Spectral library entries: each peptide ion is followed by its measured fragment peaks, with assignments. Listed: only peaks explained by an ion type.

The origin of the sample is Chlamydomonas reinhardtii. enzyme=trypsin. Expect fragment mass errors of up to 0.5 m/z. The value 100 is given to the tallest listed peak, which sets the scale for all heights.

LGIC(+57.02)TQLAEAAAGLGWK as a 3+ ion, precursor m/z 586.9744
333.19  8 [y2]
351.85  3 [y7^2]
387.28  5 [y8^2]
390.22  27 [y3]
391.29  4 [y3 isotope]
429.38  16 [b8^2]
444.27  6 [b4]
451.91  6 [y9^2]
484.85  3 [b9-18^2]
487.38  4 [y10^2]
493.89  34 [b9^2]
503.34  10 [y4]
504.33  3 [y4 isotope]
529.41  100 [b10^2]
560.37  72 [y5]
561.35  19 [y5 isotope]
564.84  62 [b11^2]
600.51  16 [b12^2]
629.09  36 [b13^2]
631.39  42 [y6]
632.36  14 [y6 isotope]
673.40  7 [b6]
674.48  4 [b6 isotope]
685.54  26 [b14^2]
702.43  29 [y7]
703.41  10 [y7 isotope]
714.05  28 [b15^2]
773.44  14 [y8]
774.48  5 [y8 isotope]
786.44  13 [b7]
787.49  5 [b7 isotope]
807.13  27 [b16^2]
857.49  9 [b8]
858.51  3 [b8 isotope]
902.54  13 [y9]
903.51  6 [y9 isotope]
986.57  16 [b9]
987.56  6 [b9 isotope]
1057.57  9 [b10]
1058.59  4 [b10 isotope]
1128.62  3 [b11]
1256.69  4 [b13]
1426.81  4 [b15]
Conf.: very strong, 99%